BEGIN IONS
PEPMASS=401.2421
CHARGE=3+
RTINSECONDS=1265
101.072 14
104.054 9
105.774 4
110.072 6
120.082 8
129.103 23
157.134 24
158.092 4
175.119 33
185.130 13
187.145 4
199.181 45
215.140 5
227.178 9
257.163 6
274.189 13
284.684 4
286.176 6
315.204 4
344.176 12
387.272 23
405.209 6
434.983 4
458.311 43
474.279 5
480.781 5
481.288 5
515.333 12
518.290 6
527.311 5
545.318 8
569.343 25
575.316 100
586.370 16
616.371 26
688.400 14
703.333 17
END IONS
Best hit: MKITAAQALVR 99%
Chemical formula: C52H96N16O14S
Precursor error: +2.7 ppm
Share of listed intensity explained: 37%
Cleavages seen: 7 of 10
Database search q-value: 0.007
From protein: Acetolactate synthase (SAMN02745219_01101, A0A1M6E5D1)
Neutral mass: 1200.704 Da
Order not fixed by the main ion series: M1-T4
Peak assignments:
y(1) +R	175.12
y(2) +V	274.19
y(3) +L	387.27
y(4) +A	458.31
y(5) +Q	586.37
b(4)	474.28
b(5) +A	545.32
y(1)-NH3	158.09
y(2)-NH3	257.16
y(5)-NH3	569.34
b(5)-H2O	527.31
int ITA	286.18
Imm-Q	101.07
Imm-M	104.05

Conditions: The biological material was derived from Desulfofundulus sp. TPOSR. Conditions of this sample: strain: TPOSR (DSM 110707); genome: GCF_011393055.1; material: cells; treatment: lactate (20 mM) as electron donor; time: mid-exponential phase. Protease used: trypsin. Acquired on Orbitrap Exploris 480 with HCD.